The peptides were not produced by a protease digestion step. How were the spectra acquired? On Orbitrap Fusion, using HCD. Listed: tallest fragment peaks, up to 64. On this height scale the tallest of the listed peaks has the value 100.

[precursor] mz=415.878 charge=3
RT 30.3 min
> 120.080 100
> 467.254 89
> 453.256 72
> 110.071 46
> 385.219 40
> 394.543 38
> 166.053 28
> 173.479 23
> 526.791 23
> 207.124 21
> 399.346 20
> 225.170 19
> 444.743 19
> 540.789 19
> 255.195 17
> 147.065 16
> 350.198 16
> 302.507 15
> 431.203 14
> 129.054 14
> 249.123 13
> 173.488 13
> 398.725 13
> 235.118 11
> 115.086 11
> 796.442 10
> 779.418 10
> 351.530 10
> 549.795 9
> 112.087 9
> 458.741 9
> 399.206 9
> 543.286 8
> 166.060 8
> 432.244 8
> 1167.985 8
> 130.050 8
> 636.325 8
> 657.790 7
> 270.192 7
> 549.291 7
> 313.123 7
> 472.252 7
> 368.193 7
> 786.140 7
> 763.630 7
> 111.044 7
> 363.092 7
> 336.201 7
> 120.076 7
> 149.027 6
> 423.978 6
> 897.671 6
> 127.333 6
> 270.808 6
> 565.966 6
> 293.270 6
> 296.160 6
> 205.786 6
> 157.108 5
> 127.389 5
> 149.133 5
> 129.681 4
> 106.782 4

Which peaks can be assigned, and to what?
  110.071 imm(H)
  112.087 imm(R-NH3)
  120.080 imm(F)
  166.053 y1
  207.124 internal PH-CO
  235.118 internal PH
  249.123 y2-CH4SO
  270.192 b2
  313.123 y2
  350.198 b6++
  368.193 b3-NH3
  385.219 b3
  394.543 prec-CH4SO+++
  398.725 b7++
  399.206 y7-CH4SO++
  431.203 y7++
  458.741 b8-NH3++
  467.254 b8++
  472.252 b4
  540.789 b9++
  543.286 b5
  779.418 b7-NH3
  796.442 b7

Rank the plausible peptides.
{"RLDSARPHFM[+15.9949]": "99%"}

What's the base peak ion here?
The ion imm(F) gives the peak at m/z 120.080; it corresponds to the immonium ion of phenylalanine.

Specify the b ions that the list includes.
b2, b3, b4, b5, b6, b7, b8 and b9.